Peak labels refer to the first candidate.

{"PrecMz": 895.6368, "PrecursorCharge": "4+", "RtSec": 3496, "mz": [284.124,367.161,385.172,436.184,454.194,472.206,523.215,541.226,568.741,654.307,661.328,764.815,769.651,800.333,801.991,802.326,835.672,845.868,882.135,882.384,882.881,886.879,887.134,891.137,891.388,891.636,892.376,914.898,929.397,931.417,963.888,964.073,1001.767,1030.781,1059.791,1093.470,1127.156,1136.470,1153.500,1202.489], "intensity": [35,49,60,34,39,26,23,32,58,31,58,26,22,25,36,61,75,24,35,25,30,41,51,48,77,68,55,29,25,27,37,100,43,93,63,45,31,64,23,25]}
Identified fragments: y26^3+ 964.073, y28^3+ 1030.781, precursor-NH3^4+ 891.388, y22^3+ 835.672, precursor-NH3^4+ isotope 891.636, y10 1136.470, y29^3+ 1059.791, y21^3+ isotope 802.326, b4-H2O 385.172, y6 661.328, y10^2+ 568.741, y24^3+ 892.376, precursor-H2O^4+ 891.137, y30^3+ 1093.470, y27^3+ 1001.767, y17^2+ 963.888, y21^3+ 801.991, b3-H2O 284.124, y31^3+ 1127.156, y17-H3PO4^2+ 914.898, b5-H2O 472.206, y13^2+ 764.815, y21^2+ 1202.489, y14^2+ 800.333, y21-H3PO4^2+ 1153.500, y20^3+ 769.651
Call: EATTSSLSQGLTPHQDPDDAPKS[Phospho]PPNS[Phospho]PNSSTR - 90%
PTMs: phosphorylation on S23 and phosphorylation on S27; Elemental formula: C140H225N43O63P2; Theoretical neutral mass: 3578.5200 Da; Intensity explained: 73%; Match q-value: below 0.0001; Protein match: Protein LIKE COV 2 (LCV2, Q9C8C1); Neutral mass: 3578.518 Da; Order not fixed by the main ion series: E1-A2, S8-Q9, G10-L11, H14-D16, P17-D19, P21-S23, P24-S27, P28-R33

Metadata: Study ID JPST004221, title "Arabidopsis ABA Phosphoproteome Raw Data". Sample origin: Arabidopsis thaliana. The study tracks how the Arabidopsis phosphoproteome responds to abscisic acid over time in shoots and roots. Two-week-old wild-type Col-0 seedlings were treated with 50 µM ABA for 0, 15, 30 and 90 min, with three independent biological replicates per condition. Sample conditions: strain: Col-0; genotype: wild type; material: root; treatment: abscisic acid (ABA); dose: 50 µM; time: 0 min; extract: phosphopeptide enrichment (HAMMOC). Digestion of the proteins employed trypsin. Peptides were fragmented with HCD and the spectra were recorded on Q Exactive.